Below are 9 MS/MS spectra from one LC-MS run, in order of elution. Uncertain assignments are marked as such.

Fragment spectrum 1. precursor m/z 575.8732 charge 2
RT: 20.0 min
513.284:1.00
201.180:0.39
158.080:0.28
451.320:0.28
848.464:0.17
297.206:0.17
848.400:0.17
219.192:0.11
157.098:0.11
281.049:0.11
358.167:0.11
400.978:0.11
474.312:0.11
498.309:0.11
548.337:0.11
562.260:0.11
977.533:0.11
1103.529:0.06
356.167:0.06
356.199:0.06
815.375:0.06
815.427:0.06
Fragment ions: no assignments
Putative IDs: unidentified
Observed mass: 1149.732 Da

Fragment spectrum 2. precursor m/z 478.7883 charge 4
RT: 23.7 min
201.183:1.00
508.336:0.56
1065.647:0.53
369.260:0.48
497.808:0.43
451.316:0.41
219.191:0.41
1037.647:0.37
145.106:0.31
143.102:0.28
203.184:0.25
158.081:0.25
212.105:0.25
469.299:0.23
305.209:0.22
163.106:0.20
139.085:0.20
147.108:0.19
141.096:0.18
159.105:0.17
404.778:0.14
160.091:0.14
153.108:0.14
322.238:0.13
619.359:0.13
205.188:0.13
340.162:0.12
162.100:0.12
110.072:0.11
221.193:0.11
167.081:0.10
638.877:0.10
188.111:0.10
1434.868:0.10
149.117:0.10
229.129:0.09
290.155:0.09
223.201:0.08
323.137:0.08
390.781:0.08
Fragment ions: 451.316 (y1) | 508.336 (y2) | 369.260 (b1(2+)) | 404.778 (b2(2+)) | 469.299 (b3(2+)) | 110.072 (immonium H)
Putative IDs:
1. (itraq8)-K(itraq8)AERSHSGK(itraq8) | 0.45
Observed mass: 1911.124 Da

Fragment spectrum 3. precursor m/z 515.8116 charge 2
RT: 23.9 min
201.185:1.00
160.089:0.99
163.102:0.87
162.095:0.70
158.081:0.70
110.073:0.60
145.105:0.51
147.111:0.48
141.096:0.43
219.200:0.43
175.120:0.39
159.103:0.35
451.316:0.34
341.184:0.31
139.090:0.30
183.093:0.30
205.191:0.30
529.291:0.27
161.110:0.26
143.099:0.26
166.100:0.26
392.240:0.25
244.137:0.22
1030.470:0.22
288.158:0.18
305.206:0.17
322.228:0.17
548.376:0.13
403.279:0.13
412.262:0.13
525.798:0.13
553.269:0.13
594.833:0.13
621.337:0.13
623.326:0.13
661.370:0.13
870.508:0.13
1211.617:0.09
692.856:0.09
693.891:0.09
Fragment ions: no assignments
Putative IDs: no peptide assigned
Observed mass: 1029.609 Da

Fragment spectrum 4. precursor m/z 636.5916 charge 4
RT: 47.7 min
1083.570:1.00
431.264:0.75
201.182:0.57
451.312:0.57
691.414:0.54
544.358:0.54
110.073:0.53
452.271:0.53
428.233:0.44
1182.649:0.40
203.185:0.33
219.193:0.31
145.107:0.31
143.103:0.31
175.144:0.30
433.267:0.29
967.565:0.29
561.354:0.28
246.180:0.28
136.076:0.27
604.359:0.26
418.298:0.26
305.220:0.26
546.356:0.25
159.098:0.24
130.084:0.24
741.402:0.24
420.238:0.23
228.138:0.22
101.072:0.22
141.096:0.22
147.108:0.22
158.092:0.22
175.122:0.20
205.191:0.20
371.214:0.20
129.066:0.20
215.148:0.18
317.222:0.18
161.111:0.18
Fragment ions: no assignments
Putative IDs: no reliable match
Observed mass: 2542.337 Da

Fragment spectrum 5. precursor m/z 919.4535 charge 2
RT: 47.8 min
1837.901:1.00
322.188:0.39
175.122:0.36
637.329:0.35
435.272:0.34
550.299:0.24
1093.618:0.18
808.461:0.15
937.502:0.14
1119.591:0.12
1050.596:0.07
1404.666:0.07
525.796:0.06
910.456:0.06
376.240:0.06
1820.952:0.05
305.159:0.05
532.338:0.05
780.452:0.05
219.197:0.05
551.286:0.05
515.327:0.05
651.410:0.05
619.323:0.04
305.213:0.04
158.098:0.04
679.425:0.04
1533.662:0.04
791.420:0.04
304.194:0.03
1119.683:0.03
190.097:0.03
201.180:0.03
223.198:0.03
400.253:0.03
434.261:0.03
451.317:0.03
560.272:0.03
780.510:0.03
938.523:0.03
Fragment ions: no assignments
Putative IDs: no peptide assigned
Observed mass: 1836.892 Da

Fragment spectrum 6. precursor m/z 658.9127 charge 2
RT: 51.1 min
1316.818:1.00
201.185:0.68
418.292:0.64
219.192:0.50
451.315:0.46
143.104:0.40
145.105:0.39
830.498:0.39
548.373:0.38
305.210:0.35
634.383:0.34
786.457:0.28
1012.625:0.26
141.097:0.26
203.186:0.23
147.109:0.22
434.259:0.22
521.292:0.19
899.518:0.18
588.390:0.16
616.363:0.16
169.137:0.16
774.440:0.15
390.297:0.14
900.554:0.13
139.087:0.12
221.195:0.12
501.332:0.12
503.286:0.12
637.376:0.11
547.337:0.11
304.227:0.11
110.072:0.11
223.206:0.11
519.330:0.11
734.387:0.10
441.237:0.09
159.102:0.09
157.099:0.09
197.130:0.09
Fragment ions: no assignments
Putative IDs: unassigned
Observed mass: 1315.811 Da

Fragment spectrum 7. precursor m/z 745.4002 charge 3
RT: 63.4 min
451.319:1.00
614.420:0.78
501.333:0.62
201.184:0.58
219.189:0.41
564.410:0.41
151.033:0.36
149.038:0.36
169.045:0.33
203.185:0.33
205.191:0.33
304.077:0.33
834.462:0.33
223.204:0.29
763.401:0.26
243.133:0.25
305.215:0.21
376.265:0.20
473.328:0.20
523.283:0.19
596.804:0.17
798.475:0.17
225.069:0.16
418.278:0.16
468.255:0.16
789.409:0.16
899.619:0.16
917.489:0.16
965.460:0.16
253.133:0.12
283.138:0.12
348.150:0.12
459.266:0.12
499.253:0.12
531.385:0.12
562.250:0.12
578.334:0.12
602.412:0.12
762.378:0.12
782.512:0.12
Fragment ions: no assignments
Putative IDs: unknown
Observed mass: 2233.179 Da

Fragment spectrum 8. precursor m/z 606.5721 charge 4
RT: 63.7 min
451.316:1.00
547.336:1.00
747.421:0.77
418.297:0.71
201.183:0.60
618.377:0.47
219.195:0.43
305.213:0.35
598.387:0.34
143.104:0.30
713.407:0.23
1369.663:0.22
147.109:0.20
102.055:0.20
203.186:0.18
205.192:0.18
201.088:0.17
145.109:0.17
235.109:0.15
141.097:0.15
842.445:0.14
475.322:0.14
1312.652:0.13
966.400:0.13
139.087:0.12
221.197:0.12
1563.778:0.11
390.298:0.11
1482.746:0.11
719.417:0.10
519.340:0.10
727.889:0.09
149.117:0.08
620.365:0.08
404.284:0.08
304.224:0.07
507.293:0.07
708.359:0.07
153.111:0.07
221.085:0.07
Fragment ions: 451.316 (y1) | 598.387 (y2) | 418.297 (b1) | 390.298 (a1) | 305.213 (whole tag)
Putative IDs:
1. (itraq8)-LPRNRPYVC(mmts)NIC(mmts)FK(itraq8) | 0.45
Observed mass: 2422.259 Da

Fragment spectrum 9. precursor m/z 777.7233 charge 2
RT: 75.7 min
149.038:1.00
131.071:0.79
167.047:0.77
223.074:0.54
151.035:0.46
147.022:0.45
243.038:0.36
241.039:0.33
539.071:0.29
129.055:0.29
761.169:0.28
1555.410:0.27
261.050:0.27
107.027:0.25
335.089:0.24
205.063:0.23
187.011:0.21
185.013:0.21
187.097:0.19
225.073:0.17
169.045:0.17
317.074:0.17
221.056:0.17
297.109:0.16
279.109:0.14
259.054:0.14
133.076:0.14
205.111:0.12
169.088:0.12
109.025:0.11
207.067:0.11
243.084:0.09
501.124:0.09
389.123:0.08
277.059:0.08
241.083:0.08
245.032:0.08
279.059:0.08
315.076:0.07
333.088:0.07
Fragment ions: no assignments
Putative IDs: no peptide assigned
Observed mass: 1553.432 Da

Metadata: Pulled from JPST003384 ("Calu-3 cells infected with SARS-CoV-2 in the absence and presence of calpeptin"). The analysed material came from Homo sapiens. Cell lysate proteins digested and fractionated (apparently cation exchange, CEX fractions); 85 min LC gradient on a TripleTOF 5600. Sample details: strain: Calu-3; material: cells. Protease used: trypsin. The peptides were measured on TripleTOF 5600.